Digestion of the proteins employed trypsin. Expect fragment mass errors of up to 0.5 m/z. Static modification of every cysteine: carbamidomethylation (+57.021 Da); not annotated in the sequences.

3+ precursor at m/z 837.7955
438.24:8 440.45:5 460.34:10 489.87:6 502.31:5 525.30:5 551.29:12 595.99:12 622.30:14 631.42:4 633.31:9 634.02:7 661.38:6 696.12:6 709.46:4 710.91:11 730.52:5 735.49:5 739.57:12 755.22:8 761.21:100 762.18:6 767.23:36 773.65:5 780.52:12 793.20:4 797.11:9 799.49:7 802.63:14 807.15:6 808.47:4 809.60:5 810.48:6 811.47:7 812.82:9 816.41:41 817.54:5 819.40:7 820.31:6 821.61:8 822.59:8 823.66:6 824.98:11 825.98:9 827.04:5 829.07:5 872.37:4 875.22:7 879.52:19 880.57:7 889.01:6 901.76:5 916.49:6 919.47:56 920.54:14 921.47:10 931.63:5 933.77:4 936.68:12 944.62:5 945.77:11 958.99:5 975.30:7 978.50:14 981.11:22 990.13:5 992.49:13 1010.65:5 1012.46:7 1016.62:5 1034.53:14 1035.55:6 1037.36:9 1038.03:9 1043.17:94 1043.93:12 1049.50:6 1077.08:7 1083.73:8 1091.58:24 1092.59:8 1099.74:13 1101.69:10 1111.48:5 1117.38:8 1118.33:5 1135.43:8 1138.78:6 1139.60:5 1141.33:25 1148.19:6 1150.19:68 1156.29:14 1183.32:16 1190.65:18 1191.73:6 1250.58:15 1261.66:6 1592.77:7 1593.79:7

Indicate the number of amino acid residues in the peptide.
The peptide is 24 residues long.

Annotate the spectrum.
438.24	y3 +QYK
551.29	y4 +L
622.30	y5 +A
735.49	y6 +L
919.47	y8 +PS
460.34	y8 2+
1034.53	y9 +D
1250.58	y11 +DT
661.38	y12 2+ +A
710.91	y13 2+ +V
1150.19	y22 2+
808.47	b8
992.49	b10 +LA
1091.58	b11 +V
1190.65	b12 +V
595.99	b12 2+
1261.66	b13 +A
631.42	b13 2+
739.57	b15 2+ +DT
1592.77	b16 +D
797.11	b16 2+
889.01	b18 2+ +PS
945.77	b19 2+ +L
981.11	b20 2+ +A
1038.03	b21 2+ +L
1183.32	b23 2+ +QY
936.68	b19-H2O 2+
1101.69	y21 2+ or b22 2+
920.54	y8 isotope
1035.55	y9 isotope
1092.59	b11 isotope
1191.73	b12 isotope
1593.79	b16 isotope

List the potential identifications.
  IVPGDVLNLAVVADTDPSLALQYK (very strong, 99%)

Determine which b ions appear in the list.
b8, b10, b11, b12, b13, b15, b16, b18, b19, b20, b21 and b23.

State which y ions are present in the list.
y3, y4, y5, y6, y8, y9, y11, y12, y13 and y22.